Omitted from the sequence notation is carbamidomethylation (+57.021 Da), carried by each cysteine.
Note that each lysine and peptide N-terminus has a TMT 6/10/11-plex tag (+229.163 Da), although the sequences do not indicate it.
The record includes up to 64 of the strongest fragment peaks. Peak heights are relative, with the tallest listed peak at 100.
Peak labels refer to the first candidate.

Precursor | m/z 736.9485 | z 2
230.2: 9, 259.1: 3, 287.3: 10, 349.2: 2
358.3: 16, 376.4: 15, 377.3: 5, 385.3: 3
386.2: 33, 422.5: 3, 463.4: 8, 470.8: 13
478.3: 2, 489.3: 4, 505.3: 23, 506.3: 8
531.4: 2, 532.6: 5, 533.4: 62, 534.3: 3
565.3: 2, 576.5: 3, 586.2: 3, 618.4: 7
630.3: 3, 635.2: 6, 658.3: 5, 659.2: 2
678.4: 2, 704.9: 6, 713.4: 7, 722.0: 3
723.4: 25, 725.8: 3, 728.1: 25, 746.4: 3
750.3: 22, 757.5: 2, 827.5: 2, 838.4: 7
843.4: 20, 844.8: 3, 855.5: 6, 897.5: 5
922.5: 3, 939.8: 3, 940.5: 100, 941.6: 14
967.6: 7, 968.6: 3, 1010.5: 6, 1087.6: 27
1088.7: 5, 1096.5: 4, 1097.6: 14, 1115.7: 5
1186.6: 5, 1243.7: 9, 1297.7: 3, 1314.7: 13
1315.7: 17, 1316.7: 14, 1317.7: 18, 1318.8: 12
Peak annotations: a1 (259.1); b1 (287.3); a2 or y1-H2O (358.3); y1 (376.4); y1 iso1 (377.3); b2 (386.2); y6²⁺ (470.8); y2 or a3 (505.3); b3 (533.4); b3 iso1 (534.3); y3 (618.4); b4 (630.3); parent-H2O²⁺ (728.1); y4 (746.4); a6 (827.5); b6-NH3 (838.4); y5 (843.4); b6 (855.5); y6-H2O (922.5); y6 (940.5); y6 iso1 (941.6); y7 (1087.6); y7 iso1 (1088.7); b8 (1097.6); y8 (1186.6)
Top candidate: GVFPPQLEK, probability 0.99
Mods: only the fixed ones
Formula: C64[13C]8H115N13[15N]2O17
Theoretical neutral mass: 1471.8804 Da
Precursor mass error: +1.4 ppm
Matched intensity: 62%
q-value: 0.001
Taxon: Mus musculus
Precursor neutral mass: 1471.882 Da

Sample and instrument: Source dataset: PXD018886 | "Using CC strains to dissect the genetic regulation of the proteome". Sample: Mus musculus. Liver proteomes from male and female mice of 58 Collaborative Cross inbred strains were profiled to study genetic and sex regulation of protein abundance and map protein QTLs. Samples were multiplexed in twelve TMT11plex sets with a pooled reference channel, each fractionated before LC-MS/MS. Protease: trypsin. The peptide ions were fragmented by CID; the mass spectrometer was Orbitrap Fusion Lumos. Fragment m/z values are accurate only to about 0.5.